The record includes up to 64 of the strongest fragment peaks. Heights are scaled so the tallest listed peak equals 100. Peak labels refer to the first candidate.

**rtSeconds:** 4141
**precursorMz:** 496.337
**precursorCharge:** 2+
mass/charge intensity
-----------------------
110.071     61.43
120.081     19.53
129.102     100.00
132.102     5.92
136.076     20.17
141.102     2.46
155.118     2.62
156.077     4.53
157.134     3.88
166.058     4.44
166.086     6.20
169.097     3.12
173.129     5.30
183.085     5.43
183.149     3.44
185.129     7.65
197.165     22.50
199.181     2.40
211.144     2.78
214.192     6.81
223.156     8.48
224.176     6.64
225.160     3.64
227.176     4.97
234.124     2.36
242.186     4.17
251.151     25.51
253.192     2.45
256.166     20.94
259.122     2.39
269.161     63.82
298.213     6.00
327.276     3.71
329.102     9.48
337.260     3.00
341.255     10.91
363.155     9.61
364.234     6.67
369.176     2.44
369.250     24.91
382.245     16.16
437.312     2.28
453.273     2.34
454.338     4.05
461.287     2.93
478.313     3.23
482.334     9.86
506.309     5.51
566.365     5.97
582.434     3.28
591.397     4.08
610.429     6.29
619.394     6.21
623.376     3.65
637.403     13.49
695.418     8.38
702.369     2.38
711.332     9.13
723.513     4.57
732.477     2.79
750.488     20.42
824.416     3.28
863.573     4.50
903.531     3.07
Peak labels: y1 (132.102), y2 (269.161), y3 (382.245), y5 (566.365), y6 (637.403), y7 (750.488), y8 (863.573), b2 (242.186), b6 (610.429), b7 (723.513), y2-H2O (251.151), y3-H2O (364.234), b2-H2O (224.176), b2-NH3 (225.160), b3-H2O (337.260), a2 (214.192), a3 (327.276), a6 (582.434), internal LAA (256.166), internal ILA (298.213), internal ILAA (369.250), immonium H (110.071)
Leading candidate: KILAAILHL - 70%; or KLLAAILHL - 25%

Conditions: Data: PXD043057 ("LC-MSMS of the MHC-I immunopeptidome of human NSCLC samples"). The sample analysed here came from Homo sapiens. Sample details: material: lung tumor tissue; clinical group: non-small cell lung carcinoma; extract: MHC class I immunoprecipitation (W6/32), eluted peptides. Protease: none. The peptides were measured on orbitrap.